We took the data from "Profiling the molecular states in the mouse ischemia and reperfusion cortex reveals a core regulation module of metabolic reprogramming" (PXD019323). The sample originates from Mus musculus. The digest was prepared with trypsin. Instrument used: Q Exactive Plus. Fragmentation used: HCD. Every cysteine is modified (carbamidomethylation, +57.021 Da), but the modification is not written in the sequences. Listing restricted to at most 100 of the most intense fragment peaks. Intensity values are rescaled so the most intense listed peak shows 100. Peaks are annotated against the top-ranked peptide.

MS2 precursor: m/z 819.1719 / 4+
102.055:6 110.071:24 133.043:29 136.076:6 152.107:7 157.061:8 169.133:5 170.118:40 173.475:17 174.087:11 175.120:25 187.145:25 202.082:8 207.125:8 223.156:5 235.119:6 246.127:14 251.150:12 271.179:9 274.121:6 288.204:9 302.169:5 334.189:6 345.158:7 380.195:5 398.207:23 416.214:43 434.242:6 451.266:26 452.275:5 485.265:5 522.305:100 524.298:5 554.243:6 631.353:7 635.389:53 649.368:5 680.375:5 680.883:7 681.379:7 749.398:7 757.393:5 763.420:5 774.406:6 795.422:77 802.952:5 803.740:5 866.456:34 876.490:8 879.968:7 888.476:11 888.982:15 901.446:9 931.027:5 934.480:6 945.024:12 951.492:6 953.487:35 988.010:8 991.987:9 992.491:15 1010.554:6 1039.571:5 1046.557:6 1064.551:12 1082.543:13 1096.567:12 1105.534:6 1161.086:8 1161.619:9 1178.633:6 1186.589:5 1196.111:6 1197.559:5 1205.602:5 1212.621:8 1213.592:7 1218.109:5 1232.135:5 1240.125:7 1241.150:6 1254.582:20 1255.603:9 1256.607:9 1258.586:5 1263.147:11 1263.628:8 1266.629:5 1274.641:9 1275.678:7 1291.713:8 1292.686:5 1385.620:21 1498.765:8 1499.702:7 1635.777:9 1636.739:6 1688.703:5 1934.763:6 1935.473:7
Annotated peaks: 102.055: imm. E; 110.071: imm. H; 133.043: imm. C(cam); 136.076: imm. Y; 174.087: a2+; 175.120: y1+; 202.082: b2+; 207.125: int PH-CO; 223.156: int HI-CO; 235.119: int PH; 246.127: int CI-CO; 251.150: int HI; 271.179: y2-NH3+; 274.121: int CI; 288.204: y2+; 302.169: int SK[hydroxyisobutyryl]; 334.189: int PVH; 345.158: int ACI; 398.207: y6++; 416.214: b3+; 434.242: y3-NH3+; 451.266: y3+; 485.265: int PHIH; 522.305: y4+; 635.389: y5+; 649.368: int PVHTTI; 749.398: b6+; 763.420: b13++; 774.406: b20+++; 795.422: y6+; 866.456: y7+; 879.968: b15-NH3++; 888.476: b15++; 888.982: b15++ isotope; 934.480: b8-NH3+; 945.024: b16++; 951.492: b8+; 953.487: y8+; 991.987: y17++; 992.491: y17++ isotope; 1010.554: b17++; 1046.557: b9-H2O+; 1082.543: y9+; 1096.567: b19++; 1105.534: y19++; 1161.086: b20++; 1196.111: b21-NH3++; 1197.559: y10+; 1212.621: y21++; 1240.125: b22++; 1254.582: y11+; 1263.147: y22++; 1291.713: b11+; 1385.620: y12+; 1635.777: y14+
Candidates, best first:
* NSK[hydroxyisobutyryl]PVHTTILNPHIHLMGDESACIAYIR (probable, 90%)
Mods: hydroxyisobutyrylation on K3; Calculated monoisotopic mass: 3272.6434 Da; Explained intensity: 70%; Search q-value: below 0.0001; Protein match: Calcium/calmodulin-dependent protein kinase type II subunit alpha (Camk2a, P11798); Measured neutral mass: 3272.658 Da; Order not shown by the fragments: N1-S2, P4-H6, L10-N11, P12-H13